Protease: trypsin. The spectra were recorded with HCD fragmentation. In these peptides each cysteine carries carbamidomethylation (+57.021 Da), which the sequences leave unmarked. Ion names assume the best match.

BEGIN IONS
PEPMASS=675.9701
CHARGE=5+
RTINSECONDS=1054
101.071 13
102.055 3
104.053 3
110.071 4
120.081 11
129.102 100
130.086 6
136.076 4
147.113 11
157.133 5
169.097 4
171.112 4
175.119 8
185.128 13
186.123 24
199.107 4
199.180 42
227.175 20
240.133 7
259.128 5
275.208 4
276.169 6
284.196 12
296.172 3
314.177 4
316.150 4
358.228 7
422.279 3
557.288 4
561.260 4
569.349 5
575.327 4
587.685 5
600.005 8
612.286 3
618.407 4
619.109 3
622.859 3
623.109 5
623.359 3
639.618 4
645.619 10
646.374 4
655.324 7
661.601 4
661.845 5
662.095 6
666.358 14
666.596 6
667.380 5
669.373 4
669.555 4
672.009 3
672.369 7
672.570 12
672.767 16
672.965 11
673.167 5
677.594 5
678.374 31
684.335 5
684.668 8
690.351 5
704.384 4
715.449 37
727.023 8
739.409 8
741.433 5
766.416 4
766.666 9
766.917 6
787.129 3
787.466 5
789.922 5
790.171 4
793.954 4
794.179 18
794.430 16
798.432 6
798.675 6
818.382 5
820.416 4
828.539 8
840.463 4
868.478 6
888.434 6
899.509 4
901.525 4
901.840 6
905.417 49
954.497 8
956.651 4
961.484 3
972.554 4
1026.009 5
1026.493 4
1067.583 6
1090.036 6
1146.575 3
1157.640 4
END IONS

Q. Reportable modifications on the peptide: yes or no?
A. No, there is none to report.

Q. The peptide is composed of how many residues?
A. The peptide is 29 residues long.

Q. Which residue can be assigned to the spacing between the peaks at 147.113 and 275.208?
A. The residue mass of lysine (K) is 128.095, which matches the gap of 128.095.

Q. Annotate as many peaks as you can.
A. 147.11: y1 | 275.21: y2 | 422.28: y3 | 618.41: y5 | 715.45: y6 | 358.23: y6²⁺ | 828.54: y7 | 741.43: y19³⁺ | 787.13: y20³⁺ | 868.48: y22³⁺ | 186.12: b2 | 314.18: b3 | 888.43: b8 | 961.48: b17²⁺ | 1026.01: b18²⁺ | 684.34: b18³⁺ | 1090.04: b19²⁺ | 727.02: b19³⁺ | 1146.58: b20²⁺ | 129.10: y1-H2O | 130.09: y1-NH3 | 169.10: b2-NH3 | 296.17: b3-H2O | 672.37: prec-H2O⁵⁺ | 672.57: prec-NH3⁵⁺ | 569.35: int PPVFK | 101.07: imm(Q) | 102.06: imm(E) | 104.05: imm(M) | 110.07: imm(H) | 120.08: imm(F) | 672.77: prec-NH3⁵⁺ M+1 | 672.97: prec-NH3⁵⁺ M+2 | 673.17: prec-NH3⁵⁺ M+3 | 684.67: b18³⁺ M+1 | 787.47: y20³⁺ M+1

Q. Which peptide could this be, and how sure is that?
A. GKQTMQVDEHARPQTTLEQLQKLPPVFKK
Confidence: confident

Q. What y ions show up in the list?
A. y1, y2, y3, y5, y6, y7, y19, y20 and y22.

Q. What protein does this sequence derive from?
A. 3-ketoacyl-CoA thiolase, mitochondrial (ACAA2, P42765), residues 213 to 241.

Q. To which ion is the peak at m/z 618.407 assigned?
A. It is y5 at m/z 618.407: the last 5 residues (PVFKK), charge 1+.